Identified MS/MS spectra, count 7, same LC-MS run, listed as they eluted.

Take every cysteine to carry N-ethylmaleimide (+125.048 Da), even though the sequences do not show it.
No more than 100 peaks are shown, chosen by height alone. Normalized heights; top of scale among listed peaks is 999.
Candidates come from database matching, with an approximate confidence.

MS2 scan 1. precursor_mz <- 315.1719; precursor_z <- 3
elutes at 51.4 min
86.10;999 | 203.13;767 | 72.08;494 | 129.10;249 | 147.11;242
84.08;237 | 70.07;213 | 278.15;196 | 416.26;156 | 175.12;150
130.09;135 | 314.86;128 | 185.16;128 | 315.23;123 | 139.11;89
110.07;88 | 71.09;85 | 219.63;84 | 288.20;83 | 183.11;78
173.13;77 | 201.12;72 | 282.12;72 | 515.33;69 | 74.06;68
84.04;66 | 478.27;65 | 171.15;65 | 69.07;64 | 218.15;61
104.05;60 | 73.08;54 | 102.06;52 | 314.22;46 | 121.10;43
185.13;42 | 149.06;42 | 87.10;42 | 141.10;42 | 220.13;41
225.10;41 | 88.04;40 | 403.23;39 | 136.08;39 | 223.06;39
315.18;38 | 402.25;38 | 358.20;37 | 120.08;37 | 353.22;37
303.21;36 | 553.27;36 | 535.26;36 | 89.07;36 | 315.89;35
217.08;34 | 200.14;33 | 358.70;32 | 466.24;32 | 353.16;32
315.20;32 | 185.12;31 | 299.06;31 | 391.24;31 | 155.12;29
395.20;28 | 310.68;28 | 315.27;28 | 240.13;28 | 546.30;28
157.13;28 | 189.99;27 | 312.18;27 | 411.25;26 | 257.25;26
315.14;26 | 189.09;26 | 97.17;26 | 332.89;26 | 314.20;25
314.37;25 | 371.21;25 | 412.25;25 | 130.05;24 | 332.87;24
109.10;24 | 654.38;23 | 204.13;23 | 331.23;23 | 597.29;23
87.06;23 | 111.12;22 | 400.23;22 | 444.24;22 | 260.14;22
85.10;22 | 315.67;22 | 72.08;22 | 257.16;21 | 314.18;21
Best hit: GSHIASIMK, 99%
Bonds covered: 7 of 8
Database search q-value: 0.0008
Protein's organism: Drosophila melanogaster
Peak assignments:
86.10 → Imm-L/I
129.10 → y1-H2O
147.11 → y1
84.08 → Imm-K-NH3
278.15 → y2
130.09 → y1-NH3
110.07 → Imm-H
282.12 → b3
74.06 → y1++
478.27 → y4
104.05 → Imm-M
87.10 → Imm-L/I isotope
553.27 → b6
535.26 → b6-H2O
466.24 → b5
391.24 → y3
395.20 → b4
400.23 → y7++
260.14 → y2-H2O

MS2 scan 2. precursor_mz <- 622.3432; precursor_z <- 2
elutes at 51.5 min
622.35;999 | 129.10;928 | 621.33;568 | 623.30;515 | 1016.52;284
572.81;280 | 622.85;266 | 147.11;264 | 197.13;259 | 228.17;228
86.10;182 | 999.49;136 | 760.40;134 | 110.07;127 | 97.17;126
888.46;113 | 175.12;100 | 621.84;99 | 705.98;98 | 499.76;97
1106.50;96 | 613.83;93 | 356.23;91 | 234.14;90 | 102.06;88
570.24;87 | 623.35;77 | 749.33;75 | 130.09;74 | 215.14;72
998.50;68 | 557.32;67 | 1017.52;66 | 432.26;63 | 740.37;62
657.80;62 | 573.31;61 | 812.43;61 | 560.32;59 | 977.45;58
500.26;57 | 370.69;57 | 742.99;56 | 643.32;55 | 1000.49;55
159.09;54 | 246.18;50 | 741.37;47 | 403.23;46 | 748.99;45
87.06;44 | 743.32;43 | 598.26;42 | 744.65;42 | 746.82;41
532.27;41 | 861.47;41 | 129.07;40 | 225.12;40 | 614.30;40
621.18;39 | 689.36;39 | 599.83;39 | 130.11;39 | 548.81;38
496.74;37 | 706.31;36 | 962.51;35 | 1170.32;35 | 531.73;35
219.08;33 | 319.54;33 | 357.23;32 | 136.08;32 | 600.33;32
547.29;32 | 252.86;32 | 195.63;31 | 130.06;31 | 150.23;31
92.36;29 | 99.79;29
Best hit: VKQQAEQWVK, 99%
Bonds covered: 9 of 9
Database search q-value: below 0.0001
Protein's organism: Drosophila melanogaster
Peak assignments:
622.35 → parent++
129.10 → y1-H2O
1016.52 → y8
572.81 → y9++
622.85 → parent++ isotope
147.11 → y1
228.17 → b2
999.49 → y8-NH3
760.40 → y6
888.46 → y7
499.76 → b8++
613.83 → parent-NH3++
356.23 → b3
102.06 → Imm-E
623.35 → parent++ 2nd isotope
130.09 → y1-NH3
998.50 → b8
1017.52 → y8 isotope
432.26 → y3
573.31 → y9++ isotope
812.43 → b7
560.32 → y4
500.26 → b8++ isotope
1000.49 → y8-NH3 isotope
159.09 → Imm-W
246.18 → y2
689.36 → y5
130.11 → y1-H2O isotope
357.23 → b3 isotope

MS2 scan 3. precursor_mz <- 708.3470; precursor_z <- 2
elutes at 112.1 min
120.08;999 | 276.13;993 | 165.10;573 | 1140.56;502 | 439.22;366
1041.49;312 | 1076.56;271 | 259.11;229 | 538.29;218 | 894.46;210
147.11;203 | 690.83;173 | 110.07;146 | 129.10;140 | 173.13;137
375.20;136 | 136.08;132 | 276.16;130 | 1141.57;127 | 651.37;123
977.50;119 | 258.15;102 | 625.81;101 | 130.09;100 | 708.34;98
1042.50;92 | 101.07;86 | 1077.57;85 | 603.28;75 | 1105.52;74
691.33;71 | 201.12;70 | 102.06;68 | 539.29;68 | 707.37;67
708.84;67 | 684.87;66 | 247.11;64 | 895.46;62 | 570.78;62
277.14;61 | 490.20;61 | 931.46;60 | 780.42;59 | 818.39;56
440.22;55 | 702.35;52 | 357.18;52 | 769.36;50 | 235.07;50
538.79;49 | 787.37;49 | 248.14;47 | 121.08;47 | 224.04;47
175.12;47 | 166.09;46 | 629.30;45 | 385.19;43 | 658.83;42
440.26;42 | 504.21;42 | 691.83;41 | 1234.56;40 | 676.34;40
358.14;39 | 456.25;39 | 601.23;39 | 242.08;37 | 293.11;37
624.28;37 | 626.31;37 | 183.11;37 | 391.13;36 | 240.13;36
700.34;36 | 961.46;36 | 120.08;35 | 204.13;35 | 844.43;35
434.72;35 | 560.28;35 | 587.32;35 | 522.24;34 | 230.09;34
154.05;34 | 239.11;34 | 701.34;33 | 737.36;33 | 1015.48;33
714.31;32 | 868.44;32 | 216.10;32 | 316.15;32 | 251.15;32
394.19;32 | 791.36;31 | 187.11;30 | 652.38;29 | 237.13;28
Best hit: FQVM(ox)NEIVYEK, 99%
Bonds covered: 9 of 10
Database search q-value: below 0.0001
Protein's organism: Drosophila melanogaster
Peak assignments:
120.08 → Imm-F
276.13 → b2
439.22 → y3
1041.49 → y8
1076.56 → y9-CH4SO
259.11 → b2-NH3
538.29 → y4
894.46 → y7
147.11 → y1
129.10 → y1-H2O
375.20 → b3
136.08 → Imm-Y
276.16 → y2
651.37 → y5
977.50 → y8-CH4SO
258.15 → y2-H2O
625.81 → y10-H2O++
130.09 → y1-NH3
708.34 → parent++
1042.50 → y8 isotope
101.07 → Imm-Q
1077.57 → y9-CH4SO isotope
102.06 → Imm-E
539.29 → y4 isotope
247.11 → int(VM(ox))
895.46 → y7 isotope
570.78 → y9++
277.14 → b2 isotope
490.20 → int(VM(ox)NE)
780.42 → y6
440.22 → y3 isotope
357.18 → int(NEI)
538.79 → y9-CH4SO++
248.14 → a2
121.08 → Imm-F isotope
504.21 → int(M(ox)NEI)
676.34 → parent-CH4SO++
456.25 → int(NEIV)
293.11 → int(YE)
626.31 → y10-H2O++ isotope
391.13 → int(M(ox)NE)
522.24 → b4
652.38 → y5 isotope
Likely also present: HTFSGVASVESSSGEAFHVGK (3+), giving y2 204.13, b2 239.11, y4 440.26, b6 629.30, b7 700.34, b8 787.37, y8 844.43, y9 931.46, b10 1015.48, y11 1105.52, y12 1234.56

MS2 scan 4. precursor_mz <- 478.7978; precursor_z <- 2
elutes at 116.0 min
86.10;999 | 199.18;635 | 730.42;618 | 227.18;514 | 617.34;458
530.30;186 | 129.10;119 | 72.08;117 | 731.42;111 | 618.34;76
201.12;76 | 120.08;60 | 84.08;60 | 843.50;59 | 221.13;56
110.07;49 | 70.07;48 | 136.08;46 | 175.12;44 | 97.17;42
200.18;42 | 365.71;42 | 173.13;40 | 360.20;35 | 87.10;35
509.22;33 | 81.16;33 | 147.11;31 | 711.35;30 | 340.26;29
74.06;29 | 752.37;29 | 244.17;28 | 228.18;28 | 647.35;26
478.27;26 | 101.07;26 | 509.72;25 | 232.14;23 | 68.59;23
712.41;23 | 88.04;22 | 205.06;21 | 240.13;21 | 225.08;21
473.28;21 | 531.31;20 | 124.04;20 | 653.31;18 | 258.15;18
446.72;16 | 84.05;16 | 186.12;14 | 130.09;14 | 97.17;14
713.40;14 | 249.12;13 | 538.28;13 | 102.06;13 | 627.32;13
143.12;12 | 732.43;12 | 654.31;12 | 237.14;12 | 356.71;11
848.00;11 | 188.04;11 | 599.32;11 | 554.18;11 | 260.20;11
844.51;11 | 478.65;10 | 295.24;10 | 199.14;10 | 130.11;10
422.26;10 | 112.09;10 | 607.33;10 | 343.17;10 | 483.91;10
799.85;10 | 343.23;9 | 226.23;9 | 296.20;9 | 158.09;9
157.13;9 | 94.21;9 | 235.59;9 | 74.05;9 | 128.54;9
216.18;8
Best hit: LLLSGLQGR, 99%
Bonds covered: 8 of 8
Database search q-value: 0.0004
Protein's organism: Drosophila melanogaster
Peak assignments:
86.10 → Imm-L/I
199.18 → a2
730.42 → y7
227.18 → b2
617.34 → y6
530.30 → y5
731.42 → y7 isotope
618.34 → y6 isotope
201.12 → int(LS)
843.50 → y8
175.12 → y1
200.18 → a2 isotope
365.71 → y7++
173.13 → int(LS-CO)
360.20 → y3
87.10 → Imm-L/I isotope
340.26 → b3
228.18 → b2 isotope
101.07 → Imm-Q
232.14 → y2
712.41 → y7-H2O
240.13 → int(LSG-H2O)
473.28 → y4
531.31 → y5 isotope
258.15 → int(LSG)
84.05 → Imm-Q-NH3
713.40 → y7-NH3
732.43 → y7 2nd isotope
356.71 → y7-H2O++
599.32 → y6-H2O
844.51 → y8 isotope
422.26 → y8++
112.09 → Imm-R-NH3
343.17 → y3-NH3
158.09 → y1-NH3

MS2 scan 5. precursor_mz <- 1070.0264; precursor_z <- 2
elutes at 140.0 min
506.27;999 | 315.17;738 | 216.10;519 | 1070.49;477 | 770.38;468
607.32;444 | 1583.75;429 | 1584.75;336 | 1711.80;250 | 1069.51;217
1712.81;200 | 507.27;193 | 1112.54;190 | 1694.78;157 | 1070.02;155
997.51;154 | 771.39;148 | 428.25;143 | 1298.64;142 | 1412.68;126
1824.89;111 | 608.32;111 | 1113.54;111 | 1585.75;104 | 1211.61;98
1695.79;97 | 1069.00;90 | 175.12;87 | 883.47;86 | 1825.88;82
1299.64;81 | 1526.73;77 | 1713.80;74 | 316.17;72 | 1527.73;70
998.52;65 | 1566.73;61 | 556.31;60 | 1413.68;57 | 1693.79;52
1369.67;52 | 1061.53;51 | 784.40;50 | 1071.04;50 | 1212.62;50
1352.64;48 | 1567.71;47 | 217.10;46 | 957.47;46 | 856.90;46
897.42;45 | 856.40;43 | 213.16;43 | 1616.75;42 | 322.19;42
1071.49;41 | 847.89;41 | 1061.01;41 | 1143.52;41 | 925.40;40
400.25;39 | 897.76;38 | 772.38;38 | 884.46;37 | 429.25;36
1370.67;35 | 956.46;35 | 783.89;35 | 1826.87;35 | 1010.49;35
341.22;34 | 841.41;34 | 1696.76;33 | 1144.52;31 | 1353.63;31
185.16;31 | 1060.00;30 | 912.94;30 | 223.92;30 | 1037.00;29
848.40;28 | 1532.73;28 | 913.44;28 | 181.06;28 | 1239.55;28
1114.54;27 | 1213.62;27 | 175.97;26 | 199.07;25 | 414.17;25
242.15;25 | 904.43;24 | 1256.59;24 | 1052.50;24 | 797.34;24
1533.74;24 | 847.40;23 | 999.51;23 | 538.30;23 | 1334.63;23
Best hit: SQVIQGNNSVDNIYTPSFR, 99%
Bonds covered: 16 of 18
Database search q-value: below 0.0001
Peak assignments:
506.27 → y4
315.17 → b3
216.10 → b2
770.38 → y6
607.32 → y5
1583.75 → y14
1584.75 → y14 isotope
1711.80 → y15
1712.81 → y15 isotope
507.27 → y4 isotope
1112.54 → y9
1694.78 → y15-NH3
1070.02 → parent++
997.51 → y8
771.39 → y6 isotope
428.25 → b4
1298.64 → y11
1412.68 → y12
1824.89 → y16
608.32 → y5 isotope
1113.54 → y9 isotope
1585.75 → y14 2nd isotope
1211.61 → y10
1695.79 → y15-NH3 isotope
175.12 → y1
883.47 → y7
1825.88 → y16 isotope
1299.64 → y11 isotope
1526.73 → y13
1713.80 → y15 2nd isotope
316.17 → b3 isotope
1527.73 → y13 isotope
998.52 → y8 isotope
1566.73 → y14-NH3
556.31 → b5
1413.68 → y12 isotope
1693.79 → y15-H2O
1369.67 → b13
1212.62 → y10 isotope
1352.64 → b13-NH3
217.10 → b2 isotope
856.90 → y15++ isotope
856.40 → y15++
213.16 → int(VI)
1616.75 → b15-NH3
322.19 → y2
847.89 → y15-NH3++
400.25 → a4
429.25 → b4 isotope
1370.67 → b13 isotope
1826.87 → y16 2nd isotope
1010.49 → b10-NH3
341.22 → int(QVI)
841.41 → b8
1353.63 → b13-NH3 isotope
185.16 → int(VI-CO)
848.40 → y15-NH3++ isotope
1532.73 → b14
1239.55 → b12-NH3
1114.54 → y9 2nd isotope
1213.62 → y10 2nd isotope
199.07 → b2-NH3
414.17 → int(QGNN)
242.15 → int(IQ)
904.43 → y16-NH3++
1256.59 → b12
1533.74 → b14 isotope
847.40 → y15-H2O++
538.30 → b5-H2O

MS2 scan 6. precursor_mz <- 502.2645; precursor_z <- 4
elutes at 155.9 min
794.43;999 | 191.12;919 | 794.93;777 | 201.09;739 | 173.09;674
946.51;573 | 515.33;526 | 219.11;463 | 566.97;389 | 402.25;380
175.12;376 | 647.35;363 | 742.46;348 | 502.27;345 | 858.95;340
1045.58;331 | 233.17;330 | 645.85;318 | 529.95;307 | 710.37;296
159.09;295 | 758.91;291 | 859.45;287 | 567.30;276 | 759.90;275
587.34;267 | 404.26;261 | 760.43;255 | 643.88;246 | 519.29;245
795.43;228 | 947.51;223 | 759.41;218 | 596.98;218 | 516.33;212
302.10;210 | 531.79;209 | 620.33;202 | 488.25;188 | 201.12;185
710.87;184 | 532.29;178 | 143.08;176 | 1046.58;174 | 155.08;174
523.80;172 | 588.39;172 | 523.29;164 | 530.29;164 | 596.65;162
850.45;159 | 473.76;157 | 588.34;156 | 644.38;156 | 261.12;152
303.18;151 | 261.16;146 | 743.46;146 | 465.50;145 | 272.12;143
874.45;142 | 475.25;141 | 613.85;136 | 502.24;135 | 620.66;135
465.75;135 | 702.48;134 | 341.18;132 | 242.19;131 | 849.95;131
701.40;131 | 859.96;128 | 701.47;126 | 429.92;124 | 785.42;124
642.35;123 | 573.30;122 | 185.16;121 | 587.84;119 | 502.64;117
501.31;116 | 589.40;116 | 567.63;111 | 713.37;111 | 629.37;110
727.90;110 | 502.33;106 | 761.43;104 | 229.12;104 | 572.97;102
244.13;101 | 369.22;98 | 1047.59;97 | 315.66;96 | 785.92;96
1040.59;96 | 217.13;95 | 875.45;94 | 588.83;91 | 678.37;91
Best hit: FAAEADDLKVWLQDKTR, 99%
Bonds covered: 15 of 16
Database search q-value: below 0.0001
Protein's organism: Drosophila melanogaster
Peak assignments:
794.43 → y13++
191.12 → a2
794.93 → y13++ isotope
201.09 → int(AE)
173.09 → int(AE-CO)
946.51 → y7
219.11 → b2
175.12 → y1
647.35 → y5
858.95 → y14++
1045.58 → y8
529.95 → y13+++
159.09 → Imm-W
758.91 → y12++
859.45 → y14++ isotope
587.34 → y9++
404.26 → y3
760.43 → y6
643.88 → y10++
519.29 → y4
795.43 → y13++ 2nd isotope
947.51 → y7 isotope
759.41 → y12++ isotope
596.98 → y15+++ isotope
302.10 → int(ADD)
620.33 → y16+++
201.12 → int(DL-CO)
143.08 → int(AA)
1046.58 → y8 isotope
523.80 → y8++ isotope
523.29 → y8++
530.29 → y13+++ isotope
596.65 → y15+++
850.45 → y14-H2O++ isotope
473.76 → y7++
644.38 → y10++ isotope
465.50 → y16++++
272.12 → int(AAE)
620.66 → y16+++ isotope
465.75 → y16++++ isotope
242.19 → int(LK)
849.95 → y14-H2O++
701.40 → y11++
859.96 → y14++ 2nd isotope
785.42 → y13-H2O++
573.30 → y14+++ isotope
587.84 → y9++ isotope
761.43 → y6 isotope
229.12 → int(DL)
572.97 → y14+++
244.13 → int(DK)
1047.59 → y8 2nd isotope
315.66 → y5-NH3++
785.92 → y13-H2O++ isotope
Likely also present: YGIKPEWLLVQR (3+), giving y2 303.18, y3 402.25, y4 515.33, b7 874.45, y8 1040.59

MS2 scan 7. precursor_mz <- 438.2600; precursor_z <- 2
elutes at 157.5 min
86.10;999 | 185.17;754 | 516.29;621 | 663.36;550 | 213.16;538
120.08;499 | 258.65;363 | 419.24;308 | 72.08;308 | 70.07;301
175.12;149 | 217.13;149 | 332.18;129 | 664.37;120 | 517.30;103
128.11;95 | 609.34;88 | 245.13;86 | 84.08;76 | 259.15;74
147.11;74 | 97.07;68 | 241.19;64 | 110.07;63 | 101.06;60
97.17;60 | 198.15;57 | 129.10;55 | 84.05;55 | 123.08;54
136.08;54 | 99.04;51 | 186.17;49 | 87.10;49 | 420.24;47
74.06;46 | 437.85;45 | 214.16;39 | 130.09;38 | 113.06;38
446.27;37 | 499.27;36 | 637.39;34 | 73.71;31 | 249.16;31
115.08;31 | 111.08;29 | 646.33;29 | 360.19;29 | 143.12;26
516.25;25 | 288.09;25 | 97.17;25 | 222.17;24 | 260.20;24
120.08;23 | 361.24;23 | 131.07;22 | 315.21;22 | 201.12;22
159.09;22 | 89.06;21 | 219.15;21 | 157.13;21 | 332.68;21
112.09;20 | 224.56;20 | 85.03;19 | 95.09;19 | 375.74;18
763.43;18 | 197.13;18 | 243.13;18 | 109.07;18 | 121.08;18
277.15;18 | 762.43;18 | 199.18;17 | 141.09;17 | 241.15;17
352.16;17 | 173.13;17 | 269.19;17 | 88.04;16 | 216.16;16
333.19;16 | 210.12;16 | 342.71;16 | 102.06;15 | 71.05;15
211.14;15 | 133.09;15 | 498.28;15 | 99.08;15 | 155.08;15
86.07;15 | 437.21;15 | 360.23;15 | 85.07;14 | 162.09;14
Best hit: LVFPPFR, 95%
Bonds covered: 5 of 6
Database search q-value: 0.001
Peak assignments:
86.10 → Imm-L/I
185.17 → a2
516.29 → y4
663.36 → y5
213.16 → b2
120.08 → Imm-F
258.65 → y4++
419.24 → y3
72.08 → Imm-V
70.07 → Imm-P
175.12 → y1
217.13 → int(FP-CO)
332.18 → y5++
664.37 → y5 isotope
517.30 → y4 isotope
245.13 → int(FP)
259.15 → y4++ isotope
186.17 → a2 isotope
87.10 → Imm-L/I isotope
420.24 → y3 isotope
214.16 → b2 isotope
499.27 → y4-NH3
646.33 → y5-NH3
332.68 → y5++ isotope
112.09 → Imm-R-NH3
121.08 → Imm-F isotope
762.43 → y6
333.19 → y5++ 2nd isotope
498.28 → y4-H2O
360.23 → b3

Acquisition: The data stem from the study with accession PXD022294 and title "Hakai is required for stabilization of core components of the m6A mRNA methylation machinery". The sample was prepared from Drosophila melanogaster. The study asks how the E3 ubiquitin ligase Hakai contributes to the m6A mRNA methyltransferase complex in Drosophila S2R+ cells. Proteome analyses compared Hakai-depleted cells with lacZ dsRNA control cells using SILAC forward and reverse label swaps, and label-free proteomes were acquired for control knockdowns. Experimental condition: strain: S2R+; material: cells; genotype: control knockdown (lacZ dsRNA). Enzyme used for proteolysis: trypsin. MS2 spectra: HCD, acquired on Q Exactive Plus.